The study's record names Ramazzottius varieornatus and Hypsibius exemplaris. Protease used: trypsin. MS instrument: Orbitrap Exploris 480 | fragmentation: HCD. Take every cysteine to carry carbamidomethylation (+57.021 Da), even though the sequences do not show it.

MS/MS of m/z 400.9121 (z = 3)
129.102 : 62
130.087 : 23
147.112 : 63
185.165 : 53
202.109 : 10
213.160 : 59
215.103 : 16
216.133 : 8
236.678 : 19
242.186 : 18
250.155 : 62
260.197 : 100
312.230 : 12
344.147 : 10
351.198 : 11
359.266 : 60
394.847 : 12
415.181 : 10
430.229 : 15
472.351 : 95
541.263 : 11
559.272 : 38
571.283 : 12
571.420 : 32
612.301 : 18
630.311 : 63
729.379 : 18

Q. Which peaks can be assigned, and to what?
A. 129.102: y1-H2O; 130.087: y1-NH3; 147.112: y1; 185.165: internal-VL-CO; 213.160: internal-VL; 215.103: internal-VD; 216.133: b2; 236.678: y4²⁺; 242.186: y2-H2O; 260.197: y2; 312.230: internal-VLV; 344.147: internal-VDE; 359.266: y3; 415.181: internal-VDEA; 430.229: b4; 472.351: y4; 541.263: b5-H2O; 559.272: b5; 571.420: y5; 612.301: b6-H2O; 630.311: b6; 729.379: b7

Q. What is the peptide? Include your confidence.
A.
1. SKVDEAVLVLK - 99%

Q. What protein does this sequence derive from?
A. Polyadenylate-binding protein (BV898_00825, A0A1W0XCD9, Hypsibius exemplaris), residues 656 to 666.

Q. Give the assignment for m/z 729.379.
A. m/z 729.379 corresponds to b7, i.e. the first 7 residues (SKVDEAV), charge 1+.

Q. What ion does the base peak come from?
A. At m/z 260.197 the ion is y2, which denotes the last 2 residues (LK), charge 1+.